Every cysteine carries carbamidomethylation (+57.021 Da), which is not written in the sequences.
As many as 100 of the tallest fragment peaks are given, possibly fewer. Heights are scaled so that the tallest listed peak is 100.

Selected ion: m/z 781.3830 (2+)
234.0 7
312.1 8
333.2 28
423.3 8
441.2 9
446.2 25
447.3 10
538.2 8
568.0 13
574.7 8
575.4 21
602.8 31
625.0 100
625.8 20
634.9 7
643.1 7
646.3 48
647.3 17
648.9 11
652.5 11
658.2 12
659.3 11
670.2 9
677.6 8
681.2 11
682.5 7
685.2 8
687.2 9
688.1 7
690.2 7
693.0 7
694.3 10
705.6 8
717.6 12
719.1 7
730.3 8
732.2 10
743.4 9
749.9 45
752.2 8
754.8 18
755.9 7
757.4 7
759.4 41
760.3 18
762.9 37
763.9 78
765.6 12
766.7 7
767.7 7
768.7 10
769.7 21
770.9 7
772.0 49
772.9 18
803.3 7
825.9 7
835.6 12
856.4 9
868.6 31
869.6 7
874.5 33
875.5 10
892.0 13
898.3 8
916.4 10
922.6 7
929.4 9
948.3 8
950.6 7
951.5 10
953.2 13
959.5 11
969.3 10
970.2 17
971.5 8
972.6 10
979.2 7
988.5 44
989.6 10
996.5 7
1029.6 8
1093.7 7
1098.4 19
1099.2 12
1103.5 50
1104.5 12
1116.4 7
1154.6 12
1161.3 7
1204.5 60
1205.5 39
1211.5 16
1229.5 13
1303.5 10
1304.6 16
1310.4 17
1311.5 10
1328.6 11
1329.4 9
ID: EEVTDNDIAEIVSK
P(correct): 99%
Chemical formula: C65H108N16O28 | Mass error: -0.3 ppm | Explained intensity: 46% | Cleavages seen: 11 of 13 | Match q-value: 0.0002 | Precursor neutral mass: 1560.751 Da
Identified fragments: 234.0 -> y2; 333.2 -> y3; 441.2 -> b4-H2O; 446.2 -> y4; 447.3 -> y4 isotope; 575.4 -> y5; 602.8 -> y11++; 646.3 -> y6; 647.3 -> y6 isotope; 652.5 -> y12++; 670.2 -> b6-H2O; 759.4 -> y7; 760.3 -> y7 isotope; 772.0 -> p-H2O++; 803.3 -> b7; 856.4 -> y8-H2O; 874.5 -> y8; 875.5 -> y8 isotope; 898.3 -> b8-H2O; 916.4 -> b8; 969.3 -> b9-H2O; 971.5 -> y9-NH3; 988.5 -> y9; 989.6 -> y9 isotope; 1098.4 -> b10-H2O; 1099.2 -> b10-H2O isotope; 1103.5 -> y10; 1104.5 -> y10 isotope; 1116.4 -> b10; 1204.5 -> y11; 1205.5 -> y11 isotope; 1211.5 -> b11-H2O; 1229.5 -> b11; 1303.5 -> y12; 1328.6 -> b12; 1329.4 -> b12 isotope

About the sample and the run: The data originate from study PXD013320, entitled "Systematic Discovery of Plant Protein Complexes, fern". Species: Ceratopteris richardii. Peptides were generated by digestion with trypsin. The instrument was Orbitrap Fusion. Expect fragment mass errors of up to 0.5 m/z.